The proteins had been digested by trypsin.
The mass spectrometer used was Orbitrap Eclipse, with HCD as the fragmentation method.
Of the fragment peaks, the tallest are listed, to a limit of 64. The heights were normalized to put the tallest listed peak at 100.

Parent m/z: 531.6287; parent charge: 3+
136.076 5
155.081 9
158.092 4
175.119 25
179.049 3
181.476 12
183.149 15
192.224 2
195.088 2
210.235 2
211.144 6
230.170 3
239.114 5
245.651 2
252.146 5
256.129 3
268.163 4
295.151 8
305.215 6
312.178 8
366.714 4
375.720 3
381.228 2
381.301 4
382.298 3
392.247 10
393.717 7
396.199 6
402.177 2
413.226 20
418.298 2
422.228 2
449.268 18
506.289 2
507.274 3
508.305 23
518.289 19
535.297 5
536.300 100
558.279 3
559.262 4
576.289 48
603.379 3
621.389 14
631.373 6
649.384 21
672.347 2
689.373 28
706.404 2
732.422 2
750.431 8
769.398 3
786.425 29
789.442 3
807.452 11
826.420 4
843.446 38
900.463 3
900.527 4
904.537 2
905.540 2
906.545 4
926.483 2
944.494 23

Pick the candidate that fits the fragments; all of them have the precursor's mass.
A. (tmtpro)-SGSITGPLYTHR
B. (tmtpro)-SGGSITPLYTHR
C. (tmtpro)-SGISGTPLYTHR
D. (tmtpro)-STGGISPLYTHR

Answer: A
b and y ions that find a matching peak: 16 for A, 12 for B, 13 for C and 9 for D.

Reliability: confident, 99%
Annotation: {"536.30": "b3", "576.29": "y4", "843.45": "y7", "786.43": "y6", "689.37": "y5", "175.12": "y1", "508.31": "a3", "944.49": "y8", "649.38": "b4", "413.23": "y3", "518.29": "b3-18", "449.27": "b2", "183.15": "PL-28 internal", "621.39": "a4", "807.45": "b6", "392.25": "b1", "155.08": "GP internal", "312.18": "y2", "295.15": "y2-17", "750.43": "b5", "393.72": "y6^2+", "631.37": "b4-18", "211.14": "PL internal", "396.20": "y3-17", "305.22": "cleaved tag", "239.11": "TH internal", "136.08": "Y immonium", "559.26": "y4-17", "268.16": "GPL internal", "158.09": "y1-17", "826.42": "y7-17", "769.40": "y6-17", "789.44": "b6-18", "558.28": "y4-18", "256.13": "TGP internal", "422.23": "y7^2+", "672.35": "y5-17", "926.48": "y8-18", "732.42": "b5-18", "402.18": "YTH internal"}